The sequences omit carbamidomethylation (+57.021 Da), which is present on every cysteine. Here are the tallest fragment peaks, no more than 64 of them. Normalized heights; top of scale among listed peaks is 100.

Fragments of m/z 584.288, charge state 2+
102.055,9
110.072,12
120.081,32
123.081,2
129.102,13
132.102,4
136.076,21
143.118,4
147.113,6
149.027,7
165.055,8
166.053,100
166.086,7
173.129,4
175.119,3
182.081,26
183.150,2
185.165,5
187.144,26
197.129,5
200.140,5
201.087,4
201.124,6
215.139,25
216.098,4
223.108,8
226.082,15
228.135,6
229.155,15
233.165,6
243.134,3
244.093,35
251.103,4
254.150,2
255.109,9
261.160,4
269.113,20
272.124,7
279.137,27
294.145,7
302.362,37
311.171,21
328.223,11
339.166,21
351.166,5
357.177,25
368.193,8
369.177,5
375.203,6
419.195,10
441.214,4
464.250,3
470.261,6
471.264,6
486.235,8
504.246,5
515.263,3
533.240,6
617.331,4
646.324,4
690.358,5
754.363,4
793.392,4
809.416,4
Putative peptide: ENIFLNGTIM[+15.9949]
Certainty: 99%
Calculated monoisotopic mass: 1166.5642 Da; Explained intensity: 50%; Bonds covered: 6 of 9; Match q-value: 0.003
Matched peaks: 166.053 [y1], 244.093 [b2], 120.081 [F immonium], 279.137 [y2], 215.139 [y2-CH4SO], 357.177 [b3], 339.166 [b3-H2O], 226.082 [b2-H2O], 419.195 [y4-H2O], 102.055 [a1], 486.235 [b4-H2O], 533.240 [y5-H2O], 228.135 [int NI], 233.165 [int IF-CO], 375.203 [int NIF], 504.246 [b4], 200.140 [int NI-CO], 793.392 [y7-H2O], 216.098 [a2], 261.160 [int IF], 617.331 [b5], 646.324 [y6-H2O]

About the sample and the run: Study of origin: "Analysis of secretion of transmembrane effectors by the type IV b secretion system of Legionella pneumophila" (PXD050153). The sample was sourced from Legionella pneumophila. Digested with trypsin. The instrument was Q Exactive, and the fragmentation method was HCD.